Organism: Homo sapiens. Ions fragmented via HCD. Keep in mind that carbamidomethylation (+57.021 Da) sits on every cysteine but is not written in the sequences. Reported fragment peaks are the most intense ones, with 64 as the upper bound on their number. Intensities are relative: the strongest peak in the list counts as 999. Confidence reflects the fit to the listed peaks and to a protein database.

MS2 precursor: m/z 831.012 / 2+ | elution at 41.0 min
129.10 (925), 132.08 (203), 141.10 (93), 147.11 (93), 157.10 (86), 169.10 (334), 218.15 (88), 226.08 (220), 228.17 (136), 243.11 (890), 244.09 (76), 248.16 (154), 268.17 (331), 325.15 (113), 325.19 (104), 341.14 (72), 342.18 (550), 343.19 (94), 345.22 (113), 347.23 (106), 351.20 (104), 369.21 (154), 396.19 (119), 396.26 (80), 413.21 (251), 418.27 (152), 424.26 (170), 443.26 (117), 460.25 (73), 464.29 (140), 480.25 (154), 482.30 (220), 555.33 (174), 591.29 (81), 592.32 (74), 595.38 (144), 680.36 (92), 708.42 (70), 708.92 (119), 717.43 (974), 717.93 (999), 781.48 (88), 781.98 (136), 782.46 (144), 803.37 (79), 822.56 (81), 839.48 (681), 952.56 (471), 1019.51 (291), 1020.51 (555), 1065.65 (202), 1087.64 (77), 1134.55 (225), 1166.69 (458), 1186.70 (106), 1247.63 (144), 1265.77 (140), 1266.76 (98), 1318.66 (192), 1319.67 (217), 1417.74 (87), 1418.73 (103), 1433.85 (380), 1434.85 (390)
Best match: VKPAVTLLGNIHAVTK (99%)
PTMs: none
Molecular formula: C76H133N21O20
Theoretical neutral mass: 1660.0036 Da
Cleavages seen: 13 of 15
Protein match: 2-hydroxyacyl-CoA lyase 1 (HACL1, Q9UJ83)
Position in protein: 315-330
Order not fixed by the main ion series: P3-A4, N10-I11
Ion assignments: [(717.93, "y14++ isotope"), (717.43, "y14++"), (129.10, "y1-H2O"), (839.48, "y8"), (952.56, "y9"), (1166.69, "y11"), (1434.85, "y14 isotope"), (1433.85, "y14"), (268.17, "int PAV"), (482.30, "int PAVTL"), (1065.65, "y10"), (555.33, "y5"), (248.16, "y2"), (369.21, "int PAVT"), (418.27, "y4"), (595.38, "int PAVTLL"), (782.46, "y7"), (1265.77, "y12"), (228.17, "b2"), (781.98, "y15++ isotope"), (708.92, "y14-NH3++"), (347.23, "y3"), (147.11, "y1"), (781.48, "y15++"), (396.26, "b4"), (708.42, "y14-H2O++")]